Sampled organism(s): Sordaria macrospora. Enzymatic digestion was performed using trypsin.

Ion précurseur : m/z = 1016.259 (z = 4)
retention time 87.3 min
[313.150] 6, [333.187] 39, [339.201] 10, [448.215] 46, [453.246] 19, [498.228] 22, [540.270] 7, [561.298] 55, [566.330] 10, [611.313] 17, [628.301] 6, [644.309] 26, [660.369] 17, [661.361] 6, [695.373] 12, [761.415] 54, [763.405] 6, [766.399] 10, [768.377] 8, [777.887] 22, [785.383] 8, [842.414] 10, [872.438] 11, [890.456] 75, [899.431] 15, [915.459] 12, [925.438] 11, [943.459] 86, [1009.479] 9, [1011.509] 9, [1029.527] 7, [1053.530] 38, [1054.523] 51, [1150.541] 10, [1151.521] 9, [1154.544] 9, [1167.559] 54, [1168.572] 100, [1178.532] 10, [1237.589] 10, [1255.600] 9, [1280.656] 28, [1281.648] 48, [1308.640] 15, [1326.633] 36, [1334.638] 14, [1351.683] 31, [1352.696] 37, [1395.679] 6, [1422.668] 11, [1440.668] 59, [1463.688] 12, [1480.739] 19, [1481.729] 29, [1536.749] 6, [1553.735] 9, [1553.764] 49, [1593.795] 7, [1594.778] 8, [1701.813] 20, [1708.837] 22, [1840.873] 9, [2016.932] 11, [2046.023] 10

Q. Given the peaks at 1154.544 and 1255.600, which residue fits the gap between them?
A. They sit 101.056 apart, and that matches threonine (T) (residue mass 101.048).

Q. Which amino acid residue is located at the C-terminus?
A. That is arginine (R).

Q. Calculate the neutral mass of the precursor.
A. Take the m/z, subtract 1.00728, multiply what remains by 4, and you get 4061.007 Da.

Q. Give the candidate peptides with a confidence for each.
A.
  SASGGQRPTTPGGTANIFGTASPQLNLEALNYETVLDASR: almost certain

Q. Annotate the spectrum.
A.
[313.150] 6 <SPQ internal>, [333.187] 39 <y3>, [339.201] 10 <PQL internal>, [448.215] 46 <y4>, [453.246] 19 <PQLN internal>, [498.228] 22 <PGGTAN internal>, [540.270] 7 <b12-H2O++>, [561.298] 55 <y5>, [566.330] 10 <PQLNL internal>, [611.313] 17 <?>, [628.301] 6 <b14++>, [644.309] 26 <b7>, [660.369] 17 <y6>, [661.361] 6 <?>, [695.373] 12 <PQLNLE internal>, [761.415] 54 <y7>, [763.405] 6 <?>, [766.399] 10 <?>, [768.377] 8 <b17-H2O++>, [777.887] 22 <?>, [785.383] 8 <?>, [842.414] 10 <b9>, [872.438] 11 <y8-H2O>, [890.456] 75 <y8>, [899.431] 15 <?>, [915.459] 12 <a10>, [925.438] 11 <b10-H2O>, [943.459] 86 <b10>, [1009.479] 9 <?>, [1011.509] 9 <?>, [1029.527] 7 <?>, [1053.530] 38 <y9>, [1054.523] 51 <?>, [1150.541] 10 <y10-NH3>, [1151.521] 9 <?>, [1154.544] 9 <b13>, [1167.559] 54 <y10>, [1168.572] 100 <?>, [1178.532] 10 <?>, [1237.589] 10 <b14-H2O>, [1255.600] 9 <b14>, [1280.656] 28 <y11>, [1281.648] 48 <?>, [1308.640] 15 <b15-H2O>, [1326.633] 36 <b15>, [1334.638] 14 <y12-NH3>, [1351.683] 31 <y12>, [1352.696] 37 <y12 M+1>, [1395.679] 6 <y26-NH3++>, [1422.668] 11 <b16-H2O>, [1440.668] 59 <b16>, [1463.688] 12 <y13-NH3>, [1480.739] 19 <y13>, [1481.729] 29 <?>, [1536.749] 6 <b17-NH3>, [1553.735] 9 <?>, [1553.764] 49 <b17>, [1593.795] 7 <y14>, [1594.778] 8 <?>, [1701.813] 20 <b34++>, [1708.837] 22 <?>, [1840.873] 9 <b20-H2O>, [2016.932] 11 <?>, [2046.023] 10 <y18>

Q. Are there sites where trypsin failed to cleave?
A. None present.